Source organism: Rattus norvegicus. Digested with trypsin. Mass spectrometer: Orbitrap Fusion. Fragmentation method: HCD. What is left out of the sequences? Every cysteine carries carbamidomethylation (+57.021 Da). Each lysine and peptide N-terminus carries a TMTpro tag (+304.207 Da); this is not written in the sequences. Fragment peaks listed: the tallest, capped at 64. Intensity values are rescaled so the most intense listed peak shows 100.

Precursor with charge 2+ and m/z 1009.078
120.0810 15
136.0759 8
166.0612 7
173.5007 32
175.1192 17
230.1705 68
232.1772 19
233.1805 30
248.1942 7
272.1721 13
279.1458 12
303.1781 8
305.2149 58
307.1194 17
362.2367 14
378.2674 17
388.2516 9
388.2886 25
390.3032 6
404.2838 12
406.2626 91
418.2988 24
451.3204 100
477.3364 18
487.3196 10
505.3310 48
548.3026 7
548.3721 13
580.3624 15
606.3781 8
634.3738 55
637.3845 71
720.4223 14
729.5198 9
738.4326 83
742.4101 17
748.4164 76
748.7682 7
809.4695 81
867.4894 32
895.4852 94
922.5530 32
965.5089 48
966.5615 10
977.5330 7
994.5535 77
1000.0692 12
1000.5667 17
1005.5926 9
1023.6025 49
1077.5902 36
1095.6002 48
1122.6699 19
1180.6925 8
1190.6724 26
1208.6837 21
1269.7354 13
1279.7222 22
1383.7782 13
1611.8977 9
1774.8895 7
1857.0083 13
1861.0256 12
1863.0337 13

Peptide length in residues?
The peptide has 13 residues.

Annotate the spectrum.
451.3204 -> y(1) +K, 580.3624 -> y(2) +E, 637.3845 -> y(3) +G, 738.4326 -> y(4) +T, 809.4695 -> y(5) +A, 922.5530 -> y(6) +L, 1023.6025 -> y(7) +T, 1122.6699 -> y(8) +V, 1269.7354 -> y(9) +F, 1383.7782 -> y(10) +N, 1611.8977 -> y(12) +VE, 406.2626 -> b(1) +T, 505.3310 -> b(2) +V, 634.3738 -> b(3) +E, 748.4164 -> b(4) +N, 895.4852 -> b(5) +F, 994.5535 -> b(6) +V, 1095.6002 -> b(7) +T, 1208.6837 -> b(8) +L, 1279.7222 -> b(9) +A, 720.4223 -> y(4)-18, 1005.5926 -> y(7)-18, 487.3196 -> b(2)-18, 977.5330 -> b(6)-17, 1077.5902 -> b(7)-18, 1190.6724 -> b(8)-18, 378.2674 -> a(1), 477.3364 -> a(2), 606.3781 -> a(3), 867.4894 -> a(5), 966.5615 -> a(6), 1180.6925 -> a(8), 1000.0692 -> parent-18^2+, 1000.5667 -> parent-17^2+, 120.0810 -> immonium F, 305.2149 -> cleaved tag

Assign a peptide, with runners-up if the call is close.
TVENFVTLATGEK
Confidence in the match: 99%

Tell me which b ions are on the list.
b1, b2, b3, b4, b5, b6, b7, b8 and b9.

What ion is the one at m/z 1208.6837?
At m/z 1208.6837: b(8), corresponding to the first 8 residues (TVENFVTL), charge 1+.

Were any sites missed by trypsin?
It has none.